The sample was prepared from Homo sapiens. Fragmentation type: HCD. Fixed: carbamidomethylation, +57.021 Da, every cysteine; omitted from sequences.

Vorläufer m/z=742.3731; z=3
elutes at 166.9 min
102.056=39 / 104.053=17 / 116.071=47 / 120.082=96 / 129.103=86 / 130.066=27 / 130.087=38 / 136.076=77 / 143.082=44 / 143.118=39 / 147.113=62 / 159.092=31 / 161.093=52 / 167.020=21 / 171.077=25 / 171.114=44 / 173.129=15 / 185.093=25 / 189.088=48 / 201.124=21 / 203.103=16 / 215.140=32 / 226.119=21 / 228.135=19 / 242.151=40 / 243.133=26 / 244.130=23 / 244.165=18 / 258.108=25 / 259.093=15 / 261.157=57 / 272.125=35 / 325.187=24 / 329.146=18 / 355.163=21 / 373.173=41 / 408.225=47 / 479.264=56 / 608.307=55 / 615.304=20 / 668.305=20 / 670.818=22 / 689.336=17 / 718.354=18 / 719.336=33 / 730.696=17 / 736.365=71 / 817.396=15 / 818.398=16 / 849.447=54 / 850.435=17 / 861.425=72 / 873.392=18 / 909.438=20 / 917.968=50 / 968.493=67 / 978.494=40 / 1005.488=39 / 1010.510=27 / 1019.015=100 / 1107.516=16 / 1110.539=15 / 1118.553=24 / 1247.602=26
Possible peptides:
1) STTTISREELEELQEAFNK - 99%
PTMs: none
Chemical formula: C94H153N25O37
Calculated mass: 2224.0859 Da
Mass error: +5.2 ppm
Protein match: Plastin-1 (PLS1, Q14651)
Protein positions: 4-22
What each peak is: 102.056 is E immonium | 120.082 is F immonium | 129.103 is y1-H2O | 130.087 is y1-NH3 | 147.113 is y1 | 161.093 is a2 | 171.077 is b2-H2O | 173.129 is int(IS-CO) | 185.093 is int(TT-H2O) | 189.088 is b2 | 201.124 is int(IS) | 203.103 is int(TT) | 215.140 is int(TI) | 242.151 is int(LQ) | 243.133 is int(EL) | 244.130 is y2-NH3 | 258.108 is int(QE) | 259.093 is int(EE) | 261.157 is y2 | 272.125 is b3-H2O | 329.146 is int(QEA) | 373.173 is b4-H2O | 408.225 is y3 | 479.264 is y4 | 608.307 is y5 | 615.304 is b11-H2O 2+ | 718.354 is y6-H2O | 719.336 is y6-NH3 | 736.365 is y6 | 849.447 is y7 | 861.425 is y14 2+ | 909.438 is b16 2+ | 917.968 is y15 2+ | 968.493 is y16 2+ | 978.494 is y8 | 1005.488 is b9 | 1010.510 is y17-NH3 2+ | 1019.015 is y17 2+